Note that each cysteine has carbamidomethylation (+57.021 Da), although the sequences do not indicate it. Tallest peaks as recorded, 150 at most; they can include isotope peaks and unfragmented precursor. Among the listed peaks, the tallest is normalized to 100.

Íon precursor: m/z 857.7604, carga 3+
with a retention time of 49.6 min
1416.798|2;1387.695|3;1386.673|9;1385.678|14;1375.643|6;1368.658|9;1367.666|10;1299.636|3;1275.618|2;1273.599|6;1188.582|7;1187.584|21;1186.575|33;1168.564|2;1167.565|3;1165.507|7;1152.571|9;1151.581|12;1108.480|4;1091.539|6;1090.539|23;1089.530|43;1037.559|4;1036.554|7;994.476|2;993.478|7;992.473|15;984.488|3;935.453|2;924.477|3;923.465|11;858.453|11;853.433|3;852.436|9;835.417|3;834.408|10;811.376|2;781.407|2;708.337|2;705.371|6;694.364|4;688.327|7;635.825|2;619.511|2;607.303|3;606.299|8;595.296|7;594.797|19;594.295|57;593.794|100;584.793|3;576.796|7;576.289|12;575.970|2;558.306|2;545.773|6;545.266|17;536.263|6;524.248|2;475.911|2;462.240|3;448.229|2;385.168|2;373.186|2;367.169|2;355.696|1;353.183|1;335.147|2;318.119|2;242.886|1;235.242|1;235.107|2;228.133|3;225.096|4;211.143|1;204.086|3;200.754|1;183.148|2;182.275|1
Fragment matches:
mz,ion
335.147,y2 +CR
448.229,y3 +L
606.299,y5 +SA
705.371,y6 +V
353.183,y6++
834.408,y7 +E
935.453,y8 +T
992.473,y9 +G
1089.530,y10 +P
545.266,y10++
1186.575,y11 +P
593.794,y11++
1273.599,y12 +S
694.364,b6
781.407,b7 +S
852.436,b8 +A
923.465,b9 +A
462.240,b9++
1036.554,b10 +L
1151.581,b11 +D
576.289,b11++
1385.678,b13 +FS
318.119,y2-NH3
688.327,y6-NH3
536.263,y10-H2O++
584.793,y11-H2O++
1367.666,b13-H2O
225.096,HS internal
235.107,FS internal
367.169,HSAA internal
373.186,PFQ internal
385.168,PGTE internal
594.295,y11++ 13C
594.797,y11++ 13C2
595.296,y11++ 13C3
607.303,y5 13C
835.417,y7 13C
853.433,b8 13C
993.478,y9 13C
994.476,y9 13C2
1037.559,b10 13C
1090.539,y10 13C
1091.539,y10 13C2
1187.584,y11 13C
1188.582,y11 13C2
1386.673,b13 13C
Best candidate: APFQLHSAALDFSPPGTEVSALCR [99%]
Modifications: only the fixed ones | Molecular formula: C114H175N31O35S | Theoretical neutral mass: 2570.2588 Da | Precursor mass error: +0.2 ppm | Intensity explained: 83% | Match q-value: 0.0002 | Protein match: C-type lectin domain family 14 member A (CLEC14A, Q86T13) | Position in protein: 194-217 | Protein's organism: Homo sapiens | Precursor neutral mass: 2570.259 Da | Order not fixed by the main ion series: A1-H6, S20-A21, C23-R24

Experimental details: Sample: Homo sapiens. Sample details: material: urine; time: within 72 hours of birth; extract: MStern Blotting tryptic digest. The digestion used trypsin. Tandem mass spectra were obtained on Q Exactive by means of HCD fragmentation.